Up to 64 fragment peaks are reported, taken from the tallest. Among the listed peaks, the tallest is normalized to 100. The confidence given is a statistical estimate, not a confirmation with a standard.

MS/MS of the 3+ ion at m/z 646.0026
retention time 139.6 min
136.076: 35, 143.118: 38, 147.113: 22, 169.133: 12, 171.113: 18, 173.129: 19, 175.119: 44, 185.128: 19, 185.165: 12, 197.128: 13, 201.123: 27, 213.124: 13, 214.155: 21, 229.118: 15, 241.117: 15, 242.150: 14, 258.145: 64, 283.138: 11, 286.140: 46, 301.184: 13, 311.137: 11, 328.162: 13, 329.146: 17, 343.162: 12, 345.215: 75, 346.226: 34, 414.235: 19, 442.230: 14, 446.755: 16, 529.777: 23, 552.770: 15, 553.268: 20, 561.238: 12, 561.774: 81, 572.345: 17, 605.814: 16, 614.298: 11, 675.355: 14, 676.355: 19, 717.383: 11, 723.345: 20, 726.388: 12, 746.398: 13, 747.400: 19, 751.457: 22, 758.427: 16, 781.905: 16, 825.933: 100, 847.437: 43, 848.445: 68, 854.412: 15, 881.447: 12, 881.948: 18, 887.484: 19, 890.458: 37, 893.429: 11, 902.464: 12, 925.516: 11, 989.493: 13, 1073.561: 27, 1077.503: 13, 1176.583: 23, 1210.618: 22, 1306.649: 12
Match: [Carbamidomethyl]-VEAQQLHWESVGGLPTK (60%) or VE[Carbamidomethyl]AQQLHWESVGGLPTK (10%)
Localization is not certain.
Peak annotations for the leading candidate: y1 at 147.113; y3 at 345.215; y6 at 572.345; y9 at 887.484; y10 at 1073.561; y11 at 1210.618; y11(2+) at 605.814; y15(2+) at 825.933; y16(2+) at 890.458; b2 at 286.140; b6 at 726.388; y13-H2O(2+) at 717.383; y14-NH3(2+) at 781.905; y16-H2O(2+) at 881.447; y16-NH3(2+) at 881.948; a2 at 258.145; int. EAQ-H2O at 311.137; int. AQQ at 328.162; int. EAQ at 329.146

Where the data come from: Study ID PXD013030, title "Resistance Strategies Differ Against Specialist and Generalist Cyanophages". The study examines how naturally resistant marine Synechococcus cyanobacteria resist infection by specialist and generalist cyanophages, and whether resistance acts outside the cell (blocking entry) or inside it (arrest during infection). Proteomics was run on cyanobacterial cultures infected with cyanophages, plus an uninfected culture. Experimental condition: organism: Synechococcus; treatment: cyanophage infection. Cleavage enzyme: trypsin. How were the spectra acquired? On Q Exactive, using HCD.